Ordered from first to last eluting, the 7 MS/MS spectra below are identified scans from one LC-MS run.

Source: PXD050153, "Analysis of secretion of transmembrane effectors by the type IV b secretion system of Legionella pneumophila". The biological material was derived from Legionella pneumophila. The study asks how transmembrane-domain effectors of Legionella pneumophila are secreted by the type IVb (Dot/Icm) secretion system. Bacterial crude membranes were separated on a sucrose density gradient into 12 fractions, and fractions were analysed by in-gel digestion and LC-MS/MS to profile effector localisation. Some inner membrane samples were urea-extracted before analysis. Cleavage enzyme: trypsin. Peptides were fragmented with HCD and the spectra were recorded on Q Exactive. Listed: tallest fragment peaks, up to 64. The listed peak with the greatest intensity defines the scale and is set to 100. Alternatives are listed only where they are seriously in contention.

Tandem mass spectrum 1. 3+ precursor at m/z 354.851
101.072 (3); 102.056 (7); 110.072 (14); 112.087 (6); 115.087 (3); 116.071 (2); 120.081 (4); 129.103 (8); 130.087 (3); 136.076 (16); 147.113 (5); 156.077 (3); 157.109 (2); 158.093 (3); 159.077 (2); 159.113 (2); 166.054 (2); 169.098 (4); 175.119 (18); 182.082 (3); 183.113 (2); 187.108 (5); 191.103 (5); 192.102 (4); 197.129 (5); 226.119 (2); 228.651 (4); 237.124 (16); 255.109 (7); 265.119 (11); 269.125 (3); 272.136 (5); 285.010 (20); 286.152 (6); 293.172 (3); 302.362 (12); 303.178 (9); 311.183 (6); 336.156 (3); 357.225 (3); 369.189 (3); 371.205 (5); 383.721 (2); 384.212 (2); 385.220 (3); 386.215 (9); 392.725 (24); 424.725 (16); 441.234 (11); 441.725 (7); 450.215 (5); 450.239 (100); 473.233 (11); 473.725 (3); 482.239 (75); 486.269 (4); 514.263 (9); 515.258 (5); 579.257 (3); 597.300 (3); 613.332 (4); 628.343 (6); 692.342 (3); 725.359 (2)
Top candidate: VDRLEM[Oxidation]QR (0.99)
PTMs: oxidation on M6
Annotation: 101.072 -> imm(Q) | 102.056 -> imm(E) | 112.087 -> imm(R-NH3) | 157.109 -> y1-H2O | 158.093 -> y1-NH3 | 175.119 -> y1 | 187.108 -> a2 | 286.152 -> y2-NH3 | 303.178 -> y2 | 371.205 -> b3 | 385.220 -> int(DRL) | 386.215 -> y3-CH4SO | 392.725 -> y6-CH4SO²⁺ | 424.725 -> y6²⁺ | 450.215 -> y3 | 450.239 -> y7-CH4SO²⁺ | 473.233 -> y7-H2O²⁺ | 473.725 -> y7-NH3²⁺ | 482.239 -> y7²⁺ | 514.263 -> int(DRLE) | 515.258 -> y4-CH4SO | 579.257 -> y4 | 613.332 -> b5 | 628.343 -> y5-CH4SO | 692.342 -> y5

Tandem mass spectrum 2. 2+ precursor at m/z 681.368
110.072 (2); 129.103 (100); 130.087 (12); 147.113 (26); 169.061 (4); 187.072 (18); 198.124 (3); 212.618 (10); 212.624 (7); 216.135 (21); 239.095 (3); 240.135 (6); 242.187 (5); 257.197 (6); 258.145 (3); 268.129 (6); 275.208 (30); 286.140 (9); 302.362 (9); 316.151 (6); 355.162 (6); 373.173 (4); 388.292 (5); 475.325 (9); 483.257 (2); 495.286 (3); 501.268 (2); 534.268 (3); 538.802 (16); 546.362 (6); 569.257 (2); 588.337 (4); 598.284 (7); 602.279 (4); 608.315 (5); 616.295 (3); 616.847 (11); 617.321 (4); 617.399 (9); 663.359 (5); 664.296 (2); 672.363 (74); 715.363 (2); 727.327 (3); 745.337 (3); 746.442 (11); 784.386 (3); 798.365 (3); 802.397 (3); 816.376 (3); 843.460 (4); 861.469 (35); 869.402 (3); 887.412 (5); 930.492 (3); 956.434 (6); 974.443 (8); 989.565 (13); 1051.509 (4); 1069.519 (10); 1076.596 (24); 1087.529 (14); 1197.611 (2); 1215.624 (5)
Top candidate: EGVSKDEAASIKK (0.99)
PTMs: none
Protein: Large ribosomal subunit protein bL12 (rplL, Q5ZYQ1)
Annotation: 129.103 -> y1-H2O | 130.087 -> y1-NH3 | 147.113 -> y1 | 169.061 -> b2-H2O | 187.072 -> b2 | 198.124 -> int(SK-H2O) | 216.135 -> int(SK) | 242.187 -> int(IK) | 257.197 -> y2-H2O | 258.145 -> a3 | 268.129 -> b3-H2O | 275.208 -> y2 | 286.140 -> b3 | 355.162 -> b4-H2O | 373.173 -> b4 | 388.292 -> y3 | 475.325 -> y4 | 483.257 -> b5-H2O | 495.286 -> y9²⁺ | 501.268 -> b5 | 538.802 -> y10²⁺ | 546.362 -> y5 | 588.337 -> y11²⁺ | 598.284 -> b6-H2O | 608.315 -> b12²⁺ | 616.295 -> b6 | 616.847 -> y12²⁺ | 617.399 -> y6 | 672.363 -> precursor-H2O²⁺ | 727.327 -> b7-H2O | 745.337 -> b7 | 746.442 -> y7 | 798.365 -> b8-H2O | 816.376 -> b8 | 843.460 -> y8-H2O | 861.469 -> y8 | 869.402 -> b9-H2O | 887.412 -> b9 | 956.434 -> b10-H2O | 974.443 -> b10 | 989.565 -> y9 | 1069.519 -> b11-H2O | 1076.596 -> y10 | 1087.529 -> b11 | 1197.611 -> b12-H2O | 1215.624 -> b12

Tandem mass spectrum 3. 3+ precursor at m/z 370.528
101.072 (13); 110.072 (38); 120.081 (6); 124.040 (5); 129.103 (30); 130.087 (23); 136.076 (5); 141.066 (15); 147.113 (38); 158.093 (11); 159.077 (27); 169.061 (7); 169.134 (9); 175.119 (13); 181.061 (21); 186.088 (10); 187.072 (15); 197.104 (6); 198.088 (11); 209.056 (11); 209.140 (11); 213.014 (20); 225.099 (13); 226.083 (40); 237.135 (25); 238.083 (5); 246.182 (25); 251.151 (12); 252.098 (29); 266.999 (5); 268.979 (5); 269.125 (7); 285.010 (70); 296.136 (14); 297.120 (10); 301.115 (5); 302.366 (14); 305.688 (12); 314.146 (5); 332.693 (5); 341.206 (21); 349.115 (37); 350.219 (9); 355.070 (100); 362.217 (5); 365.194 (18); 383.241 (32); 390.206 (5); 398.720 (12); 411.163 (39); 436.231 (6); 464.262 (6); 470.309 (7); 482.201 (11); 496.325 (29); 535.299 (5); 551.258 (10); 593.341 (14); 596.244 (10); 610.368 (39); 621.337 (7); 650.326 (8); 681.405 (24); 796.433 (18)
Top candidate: QNADANLHVK (0.99)
PTMs: none
Protein: Uncharacterized protein (C3928_07205, A0A0C9MJM3)
Annotation: 101.072 -> a1 | 110.072 -> imm(H) | 129.103 -> y1-H2O | 130.087 -> y1-NH3 | 147.113 -> y1 | 158.093 -> int(NA-CO) | 159.077 -> int(AD-CO) | 186.088 -> int(NA) | 187.072 -> int(AD) | 209.140 -> int(HV-CO) | 225.099 -> b2-H2O | 226.083 -> b2-NH3 | 237.135 -> int(HV) | 246.182 -> y2 | 251.151 -> int(LH) | 296.136 -> b3-H2O | 297.120 -> b3-NH3 | 301.115 -> int(NAD) | 305.688 -> y5²⁺ | 314.146 -> b3 | 332.693 -> y6-NH3²⁺ | 341.206 -> y6²⁺ | 350.219 -> int(LHV) | 365.194 -> int(NLH) | 383.241 -> y3 | 390.206 -> y7-NH3²⁺ | 398.720 -> y7²⁺ | 411.163 -> b4-H2O | 436.231 -> int(ANLH) | 464.262 -> int(NLHV) | 482.201 -> b5-H2O | 496.325 -> y4 | 593.341 -> y5-NH3 | 596.244 -> b6-H2O | 610.368 -> y5 | 681.405 -> y6 | 796.433 -> y7

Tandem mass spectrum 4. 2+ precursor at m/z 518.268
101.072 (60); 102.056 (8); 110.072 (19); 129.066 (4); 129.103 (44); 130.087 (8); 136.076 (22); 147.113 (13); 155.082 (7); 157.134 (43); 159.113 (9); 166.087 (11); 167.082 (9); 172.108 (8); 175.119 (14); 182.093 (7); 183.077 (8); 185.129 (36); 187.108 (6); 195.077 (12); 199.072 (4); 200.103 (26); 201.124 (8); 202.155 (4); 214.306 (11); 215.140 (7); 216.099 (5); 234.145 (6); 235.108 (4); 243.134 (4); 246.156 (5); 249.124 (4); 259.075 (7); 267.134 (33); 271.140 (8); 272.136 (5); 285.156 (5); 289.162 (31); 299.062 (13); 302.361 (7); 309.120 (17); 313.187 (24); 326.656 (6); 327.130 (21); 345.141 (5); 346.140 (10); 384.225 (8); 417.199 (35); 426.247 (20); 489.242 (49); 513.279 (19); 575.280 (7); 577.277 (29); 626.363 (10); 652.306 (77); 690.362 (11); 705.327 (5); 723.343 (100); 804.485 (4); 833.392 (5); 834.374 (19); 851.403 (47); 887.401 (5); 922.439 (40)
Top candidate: IAQAYAENR (0.99)
PTMs: none
Annotation: 101.072 -> imm(Q) | 102.056 -> imm(E) | 136.076 -> imm(Y) | 157.134 -> a2 | 172.108 -> int(AQ-CO) | 175.119 -> y1 | 185.129 -> b2 | 200.103 -> int(AQ) | 235.108 -> int(AY) | 271.140 -> int(AQA) | 272.136 -> y2-NH3 | 289.162 -> y2 | 313.187 -> b3 | 326.656 -> y5²⁺ | 384.225 -> b4 | 417.199 -> y7-H2O²⁺ | 489.242 -> y4 | 652.306 -> y5 | 705.327 -> y6-H2O | 723.343 -> y6 | 833.392 -> y7-H2O | 834.374 -> y7-NH3 | 851.403 -> y7 | 922.439 -> y8

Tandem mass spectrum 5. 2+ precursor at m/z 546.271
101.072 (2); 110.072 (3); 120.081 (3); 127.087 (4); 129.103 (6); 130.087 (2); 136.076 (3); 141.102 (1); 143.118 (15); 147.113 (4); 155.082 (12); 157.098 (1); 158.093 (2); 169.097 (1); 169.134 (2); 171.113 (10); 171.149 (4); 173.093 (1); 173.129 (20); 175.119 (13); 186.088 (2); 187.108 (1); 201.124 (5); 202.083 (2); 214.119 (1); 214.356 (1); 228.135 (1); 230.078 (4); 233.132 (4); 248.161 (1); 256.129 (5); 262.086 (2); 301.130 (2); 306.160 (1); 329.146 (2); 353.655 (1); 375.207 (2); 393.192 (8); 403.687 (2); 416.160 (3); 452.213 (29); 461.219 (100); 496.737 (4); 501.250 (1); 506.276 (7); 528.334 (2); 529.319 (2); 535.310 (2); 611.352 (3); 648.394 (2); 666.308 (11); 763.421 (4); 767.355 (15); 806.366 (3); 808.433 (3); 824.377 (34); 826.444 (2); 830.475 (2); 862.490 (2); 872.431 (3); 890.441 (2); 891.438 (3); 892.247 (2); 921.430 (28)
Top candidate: VAPGTC[Carbamidomethyl]ISMR (0.99)
PTMs: carbamidomethylation on C6
Annotation: 127.087 -> int(PG-CO) | 141.102 -> int(AP-CO) | 143.118 -> a2 | 155.082 -> int(PG) | 158.093 -> y1-NH3 | 169.097 -> int(AP) | 171.113 -> b2 | 173.129 -> int(IS-CO) | 175.119 -> y1 | 201.124 -> int(IS) | 256.129 -> int(PGT) | 262.086 -> int(TC[Carbamidomethyl]) | 306.160 -> y2 | 393.192 -> y3 | 403.687 -> y7-H2O²⁺ | 416.160 -> int(PGTC[Carbamidomethyl]) | 452.213 -> y8-H2O²⁺ | 461.219 -> y8²⁺ | 496.737 -> y9²⁺ | 506.276 -> y4 | 666.308 -> y5 | 767.355 -> y6 | 806.366 -> y7-H2O | 824.377 -> y7 | 921.430 -> y8

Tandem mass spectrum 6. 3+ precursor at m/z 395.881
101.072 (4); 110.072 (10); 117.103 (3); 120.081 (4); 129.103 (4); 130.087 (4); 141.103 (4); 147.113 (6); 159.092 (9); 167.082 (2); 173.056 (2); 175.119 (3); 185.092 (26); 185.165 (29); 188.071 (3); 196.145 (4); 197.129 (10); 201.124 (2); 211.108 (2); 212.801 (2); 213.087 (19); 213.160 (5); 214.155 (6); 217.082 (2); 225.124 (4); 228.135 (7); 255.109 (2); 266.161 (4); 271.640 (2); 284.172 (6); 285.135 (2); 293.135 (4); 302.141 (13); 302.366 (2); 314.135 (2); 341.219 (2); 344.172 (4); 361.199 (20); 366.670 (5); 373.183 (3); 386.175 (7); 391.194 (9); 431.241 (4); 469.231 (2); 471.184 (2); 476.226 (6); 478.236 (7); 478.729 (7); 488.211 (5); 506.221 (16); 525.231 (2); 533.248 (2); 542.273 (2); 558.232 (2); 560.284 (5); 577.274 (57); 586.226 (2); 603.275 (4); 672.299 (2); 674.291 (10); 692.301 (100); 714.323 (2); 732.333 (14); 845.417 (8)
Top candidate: LVQLGDEFHK (0.99)
PTMs: none
Protein: Type 4 apparatus protein DotZ (dotZ, Q5ZV91)
Annotation: 101.072 -> imm(Q) | 110.072 -> imm(H) | 120.081 -> imm(F) | 129.103 -> y1-H2O | 130.087 -> y1-NH3 | 147.113 -> y1 | 185.165 -> a2 | 213.160 -> b2 | 266.161 -> y2-H2O | 271.640 -> y4-H2O²⁺ | 284.172 -> y2 | 341.219 -> b3 | 366.670 -> y6²⁺ | 431.241 -> y3 | 478.236 -> y8-H2O²⁺ | 478.729 -> y8-NH3²⁺ | 542.273 -> y4-H2O | 560.284 -> y4 | 714.323 -> y6-H2O | 732.333 -> y6 | 845.417 -> y7

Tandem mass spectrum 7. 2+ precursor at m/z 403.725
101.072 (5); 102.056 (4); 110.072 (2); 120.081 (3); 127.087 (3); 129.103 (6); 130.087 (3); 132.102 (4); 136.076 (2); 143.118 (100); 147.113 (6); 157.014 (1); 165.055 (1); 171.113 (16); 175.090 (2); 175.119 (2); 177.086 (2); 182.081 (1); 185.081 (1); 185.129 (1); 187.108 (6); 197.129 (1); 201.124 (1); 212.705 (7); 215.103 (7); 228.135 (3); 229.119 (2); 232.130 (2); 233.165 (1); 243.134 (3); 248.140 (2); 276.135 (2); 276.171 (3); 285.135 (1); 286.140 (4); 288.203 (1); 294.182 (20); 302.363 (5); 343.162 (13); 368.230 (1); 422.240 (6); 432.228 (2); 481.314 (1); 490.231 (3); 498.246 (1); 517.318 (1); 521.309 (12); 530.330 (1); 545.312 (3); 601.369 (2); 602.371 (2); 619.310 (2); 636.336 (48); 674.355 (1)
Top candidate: GLDVQFK (0.98)
PTMs: none
Protein: Cytochrome c-type biogenesis protein CcmE (ccmE, Q8RPN9)
Annotation: 101.072 -> imm(Q) | 120.081 -> imm(F) | 129.103 -> y1-H2O | 130.087 -> y1-NH3 | 143.118 -> a2 | 147.113 -> y1 | 171.113 -> b2 | 187.108 -> int(DV-CO) | 201.124 -> int(LD-CO) | 215.103 -> int(DV) | 228.135 -> int(VQ) | 229.119 -> int(LD) | 248.140 -> int(QF-CO) | 276.135 -> int(QF) | 276.171 -> y2-H2O | 286.140 -> b3 | 294.182 -> y2 | 343.162 -> int(DVQ) | 422.240 -> y3 | 490.231 -> int(DVQF) | 521.309 -> y4 | 619.310 -> y5-NH3 | 636.336 -> y5